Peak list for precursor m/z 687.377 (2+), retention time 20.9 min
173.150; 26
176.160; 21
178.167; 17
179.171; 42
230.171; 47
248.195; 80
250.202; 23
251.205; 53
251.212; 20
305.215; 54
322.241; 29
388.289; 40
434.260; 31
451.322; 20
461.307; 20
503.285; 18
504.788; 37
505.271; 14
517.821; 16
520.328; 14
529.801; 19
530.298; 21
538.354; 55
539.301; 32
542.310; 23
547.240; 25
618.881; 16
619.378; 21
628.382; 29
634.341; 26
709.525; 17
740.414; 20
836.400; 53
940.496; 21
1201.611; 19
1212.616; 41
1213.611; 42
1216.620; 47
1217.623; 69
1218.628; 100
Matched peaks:
- 451.322: y(1)
- 538.354: y(2)
- 740.414: y(4)
- 940.496: y(6)
- 434.260: b(1)
- 634.341: b(3)
- 836.400: b(5)
- 305.215: intact tag
Proposed peptide: (tmtpro)-EAESDSK(tmtpro)
Confidence: good
PTMs: a TMTpro tag on the N-terminus and a TMTpro tag on K7; Chemical formula: C45[13C]14H98N10[15N]4O22; Theoretical neutral mass: 1372.7331 Da; Intensity explained: 21%; Bonds covered: 4 of 6; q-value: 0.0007; Protein: MICAL-like protein 1 (Micall1, Q8BGT6); Position in protein: 835-841; Taxon: Mus musculus; Observed mass: 1372.739 Da; Order taken from the database: A2-E3, S4-D5

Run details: Material from Mus musculus was analysed. Sample details: run type: fraction series; material: cerebellum; fraction: 30. For digestion, trypsin was used. How were the spectra acquired? On Orbitrap Exploris 480, using HCD.